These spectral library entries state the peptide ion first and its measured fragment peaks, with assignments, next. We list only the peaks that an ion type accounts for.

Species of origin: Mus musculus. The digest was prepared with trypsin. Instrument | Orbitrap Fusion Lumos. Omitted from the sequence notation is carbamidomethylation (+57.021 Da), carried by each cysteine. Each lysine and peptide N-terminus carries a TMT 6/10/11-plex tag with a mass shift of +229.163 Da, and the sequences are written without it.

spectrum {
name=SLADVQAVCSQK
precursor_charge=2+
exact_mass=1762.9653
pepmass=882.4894
(616.350,100) b4
(230.170,91) whole tag
(376.275,45) y1
(751.397,41) y4
(843.477,41) b6
(914.514,29) b7
(317.202,28) b1
(715.418,28) b5
(921.502,23) y6
(850.465,22) y5
(430.286,20) b2
(591.366,20) y3
(1049.560,20) y7
(1148.629,19) y8
(501.323,18) b3
(1013.584,14) b8
(1334.691,14) y10
(402.291,9) a2
(289.207,8) a1
(504.334,8) y2
(1447.774,7) y11
(1032.533,6) y7-NH3
(1263.653,6) y9
(1173.616,6) b9
(815.483,5) a6
(414.197,5) int. ADVQ
(1260.637,5) b10
(473.327,4) a3
(687.423,4) a5
(299.171,4) int. VQA
(1031.546,3) y7-H2O
}
Estimated confidence: 99%

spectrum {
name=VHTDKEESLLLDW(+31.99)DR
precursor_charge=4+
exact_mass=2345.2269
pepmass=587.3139
(1366.735,100) b8-H2O
(736.326,91) y5
(1384.745,86) b8
(623.241,67) y4
(1297.714,64) b7
(1168.672,42) b6
(230.169,38) whole tag
(849.409,38) y6
(466.297,33) b2
(508.214,32) y3
(1469.835,30) a9
(329.238,28) b1
(682.371,28) b4
(491.188,27) y3-NH3
(175.118,27) y1
(1039.628,22) b5
(1497.830,20) b9
(1356.752,19) a8
(438.301,17) a2
(1269.719,15) a7
(1140.676,15) a6
(1279.702,15) b7-H2O
(301.243,11) a1
(332.684,9) b4-H2O^2+
(1479.821,9) b9-H2O
(567.344,9) b3
(606.215,8) y4-NH3
(110.071,8) imm H
(703.382,8) int. TDKE
(1150.658,7) b6-H2O
(962.493,5) y7
(1049.526,5) y8
(1021.617,4) b5-H2O
(487.307,4) int. KE
(1610.914,4) b10
(334.102,4) int. DW(+31.99)
(290.145,4) y2
(158.092,3) y1-NH3
(217.081,3) int. TD
(719.300,3) y5-NH3
}
Estimated confidence: 90%